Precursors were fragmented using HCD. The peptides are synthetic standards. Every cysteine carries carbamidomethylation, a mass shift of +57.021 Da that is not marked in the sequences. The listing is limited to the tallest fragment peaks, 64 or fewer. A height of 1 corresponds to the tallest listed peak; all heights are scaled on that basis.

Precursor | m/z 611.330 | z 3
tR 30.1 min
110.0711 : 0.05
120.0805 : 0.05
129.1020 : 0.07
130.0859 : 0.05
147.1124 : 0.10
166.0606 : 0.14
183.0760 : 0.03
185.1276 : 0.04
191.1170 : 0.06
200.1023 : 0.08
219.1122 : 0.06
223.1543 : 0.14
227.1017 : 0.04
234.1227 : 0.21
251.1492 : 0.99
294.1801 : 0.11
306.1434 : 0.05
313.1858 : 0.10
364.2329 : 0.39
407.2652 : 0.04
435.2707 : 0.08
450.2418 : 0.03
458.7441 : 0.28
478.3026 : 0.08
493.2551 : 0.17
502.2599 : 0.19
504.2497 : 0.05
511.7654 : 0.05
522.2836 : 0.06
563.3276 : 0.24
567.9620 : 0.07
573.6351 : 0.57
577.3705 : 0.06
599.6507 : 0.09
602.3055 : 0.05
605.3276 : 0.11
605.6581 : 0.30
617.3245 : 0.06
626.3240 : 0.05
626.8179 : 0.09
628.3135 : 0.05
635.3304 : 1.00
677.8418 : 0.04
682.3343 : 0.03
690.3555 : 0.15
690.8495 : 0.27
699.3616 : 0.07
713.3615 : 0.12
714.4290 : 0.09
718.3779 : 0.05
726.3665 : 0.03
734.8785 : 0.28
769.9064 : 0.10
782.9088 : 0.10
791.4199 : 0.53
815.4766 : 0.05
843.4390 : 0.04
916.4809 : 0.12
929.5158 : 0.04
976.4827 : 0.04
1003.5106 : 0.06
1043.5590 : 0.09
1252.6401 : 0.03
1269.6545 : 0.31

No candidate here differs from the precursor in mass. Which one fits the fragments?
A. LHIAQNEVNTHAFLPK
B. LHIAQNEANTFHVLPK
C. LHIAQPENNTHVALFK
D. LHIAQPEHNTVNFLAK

C, namely LHIAQPENNTHVALFK.

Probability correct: 0.99
Explained peaks: {"147.1124": "y1", "294.1801": "y2", "407.2652": "y3", "478.3026": "y4", "577.3705": "y5", "714.4290": "y6", "815.4766": "y7", "929.5158": "y8", "1043.5590": "y9", "522.2836": "y9 2+", "1269.6545": "y11", "635.3304": "y11 2+", "699.3616": "y12 2+", "734.8785": "y13 2+", "791.4199": "y14 2+", "573.6351": "y15 3+", "251.1492": "b2", "364.2329": "b3", "435.2707": "b4", "563.3276": "b5", "628.3135": "b11 2+", "677.8418": "b12 2+", "713.3615": "b13 2+", "769.9064": "b14 2+", "843.4390": "b15 2+", "129.1020": "y1-H2O", "130.0859": "y1-NH3", "626.3240": "y11-H2O 2+", "626.8179": "y11-NH3 2+", "690.3555": "y12-H2O 2+", "690.8495": "y12-NH3 2+", "726.3665": "y13-NH3 2+", "782.9088": "y14-NH3 2+", "223.1543": "a2", "605.3276": "prec-H2O 3+", "605.6581": "prec-NH3 3+", "185.1276": "internal IA", "200.1023": "internal AQ", "227.1017": "internal PE", "313.1858": "internal IAQ", "450.2418": "internal HIAQ", "110.0711": "Imm-H", "120.0805": "Imm-F"}